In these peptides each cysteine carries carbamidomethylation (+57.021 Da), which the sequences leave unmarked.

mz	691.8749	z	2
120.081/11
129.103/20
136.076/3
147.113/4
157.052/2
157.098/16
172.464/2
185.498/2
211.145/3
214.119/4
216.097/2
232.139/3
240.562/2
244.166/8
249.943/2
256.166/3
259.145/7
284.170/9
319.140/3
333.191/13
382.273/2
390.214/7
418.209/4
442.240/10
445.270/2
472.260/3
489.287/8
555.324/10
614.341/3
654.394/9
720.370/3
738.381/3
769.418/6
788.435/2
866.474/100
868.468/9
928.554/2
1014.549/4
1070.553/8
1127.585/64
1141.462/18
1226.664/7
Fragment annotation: 120.081 is imm. F, 129.103 is a2, 147.113 is y1, 157.098 is b2, 214.119 is internal-VGG, 256.166 is b3, 284.170 is y2, 442.240 is y4, 555.324 is y5, 654.394 is y6, 769.418 is y7, 866.474 is y8, 1070.553 is y10, 1127.585 is y11, 1226.664 is y12
Rank 1: GVVGGFPDVLGTHK (0.99)
Monoisotopic mass: 1381.7354 Da
Error: -0.1 ppm
Explained intensity: 70%
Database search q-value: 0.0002
Protein: Sorting nexin (LOC113508528, A0A7E5X2K8)
Location: 464-477
Residues the ladder does not order: G1-V2, G5-F6, G11-T12

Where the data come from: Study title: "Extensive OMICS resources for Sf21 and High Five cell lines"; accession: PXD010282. Species listed for the study: Spodoptera frugiperda and Trichoplusia ni. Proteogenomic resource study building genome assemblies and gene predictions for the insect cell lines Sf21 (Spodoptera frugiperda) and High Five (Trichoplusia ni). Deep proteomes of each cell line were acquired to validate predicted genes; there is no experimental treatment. Recorded for this sample: strain: High Five; material: cells; extract: tryptic peptides, high pH reversed-phase prefractionated; method: MaxQuant Andromeda peak list, HCD FTMS. Proteins were proteolysed with trypsin. Multiply charged fragments may be listed at their singly charged m/z, since the data were charge-deconvoluted.